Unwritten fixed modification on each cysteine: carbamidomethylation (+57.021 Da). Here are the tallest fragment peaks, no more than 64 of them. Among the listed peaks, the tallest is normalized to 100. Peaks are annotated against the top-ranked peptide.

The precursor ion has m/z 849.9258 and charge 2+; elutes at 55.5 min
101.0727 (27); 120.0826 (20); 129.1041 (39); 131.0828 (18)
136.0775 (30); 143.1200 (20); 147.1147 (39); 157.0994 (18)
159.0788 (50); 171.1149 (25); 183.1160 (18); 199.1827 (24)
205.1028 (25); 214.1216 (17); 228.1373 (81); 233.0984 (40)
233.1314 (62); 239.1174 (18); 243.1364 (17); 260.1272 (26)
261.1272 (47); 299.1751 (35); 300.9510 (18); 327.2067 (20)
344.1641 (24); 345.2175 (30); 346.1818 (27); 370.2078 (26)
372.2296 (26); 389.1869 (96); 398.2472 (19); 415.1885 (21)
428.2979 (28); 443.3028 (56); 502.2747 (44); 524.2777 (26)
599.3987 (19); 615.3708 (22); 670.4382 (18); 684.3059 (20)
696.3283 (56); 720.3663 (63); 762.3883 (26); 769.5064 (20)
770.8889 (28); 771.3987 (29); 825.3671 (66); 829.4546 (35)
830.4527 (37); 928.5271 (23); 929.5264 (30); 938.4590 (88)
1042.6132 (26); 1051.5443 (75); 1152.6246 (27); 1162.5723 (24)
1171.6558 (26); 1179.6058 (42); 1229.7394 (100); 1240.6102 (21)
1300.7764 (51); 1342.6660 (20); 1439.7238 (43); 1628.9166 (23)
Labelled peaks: 147.11 = y(1) +K, 524.28 = y(4) +FTE, 696.33 = y(6) +GD, 825.37 = y(7) +E, 938.46 = y(8) +I, 1051.54 = y(9) +L, 1179.61 = y(10) +Q, 1342.67 = y(11) +Y, 1439.72 = y(12) +P, 720.37 = y(12)²⁺, 770.89 = y(13)²⁺ +T, 159.08 = b(2) +SA, 260.13 = b(3) +T, 129.10 = y(1)-H2O, 1162.57 = y(10)-NH3, 131.08 = a(2), 389.19 = PYQ internal, 502.27 = PYQL internal, 101.07 = imm Q, 120.08 = imm F, 136.08 = imm Y
Best candidate: SATPYQLIEGDFTEK (firm, 99%)
PTMs: none
Chemical formula: C76H115N17O27
From protein: LacI family DNA-binding transcriptional regulator (RAK27_03970, A0AAW9JN13)
Location: 198-212
Taxon: Carnobacterium maltaromaticum
Neutral mass: 1697.837 Da
Further peaks fit a co-eluting peptide: VGEEIEIVGINEAPTK [z=2] - 157.10 = b(2), 345.22 = y(3), 415.19 = b(4), 829.45 = y(8), 928.53 = y(9)

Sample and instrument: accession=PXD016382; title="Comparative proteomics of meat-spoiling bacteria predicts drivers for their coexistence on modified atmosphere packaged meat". Sample conditions: material: bacterial cells; medium: meat simulation medium; time: exponential growth phase. The proteins underwent trypsin digestion. Spectra were recorded on Q Exactive HF-X using HCD fragmentation.